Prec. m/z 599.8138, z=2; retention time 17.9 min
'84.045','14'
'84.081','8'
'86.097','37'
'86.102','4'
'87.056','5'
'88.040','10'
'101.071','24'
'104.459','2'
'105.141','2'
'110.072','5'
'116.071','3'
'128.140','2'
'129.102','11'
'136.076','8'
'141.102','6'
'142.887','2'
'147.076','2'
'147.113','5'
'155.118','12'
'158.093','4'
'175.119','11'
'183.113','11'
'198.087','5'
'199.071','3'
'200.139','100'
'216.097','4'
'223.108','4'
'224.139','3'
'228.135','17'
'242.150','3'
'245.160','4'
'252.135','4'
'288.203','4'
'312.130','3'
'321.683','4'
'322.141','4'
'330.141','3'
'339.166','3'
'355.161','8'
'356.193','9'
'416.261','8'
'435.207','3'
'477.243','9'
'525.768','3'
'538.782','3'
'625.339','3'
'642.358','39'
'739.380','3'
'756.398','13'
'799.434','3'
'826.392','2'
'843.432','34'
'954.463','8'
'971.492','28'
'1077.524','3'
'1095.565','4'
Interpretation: NIQSNPEQIR (prob. 0.99)
Formula: C49H83N17O18
Theoretical neutral mass: 1197.6102 Da
Precursor error: +2.4 ppm
Backbone bonds with an ion: 7 of 9
Residues the ladder does not order: N1-I2, P6-E7
Fragment assignments: a2 (200.139), y5 (642.358), imm. L/I (86.097), y7 (843.432), y8 (971.492), imm. Q (101.071), b2 (228.135), imm. E-H2O (84.045), y6 (756.398), y1 (175.119), b3 (356.193), y8-H2O++ (477.243), y8-NH3 (954.463), y3 (416.261), PEQ internal (355.161), QS-H2O internal (198.087), a1 (87.056), y2 (288.203), y1-NH3 (158.093), QS internal (216.097), y5++ (321.683), b3-NH3 (339.166), y6-NH3 (739.380), IQ internal (242.150), QSN-H2O internal (312.130), QSN internal (330.141)

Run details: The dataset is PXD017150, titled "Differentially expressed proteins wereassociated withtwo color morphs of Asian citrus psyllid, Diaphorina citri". The biological source of the sample is Diaphorina citri. The peptides result from digestion with trypsin. The spectra were recorded on Q Exactive.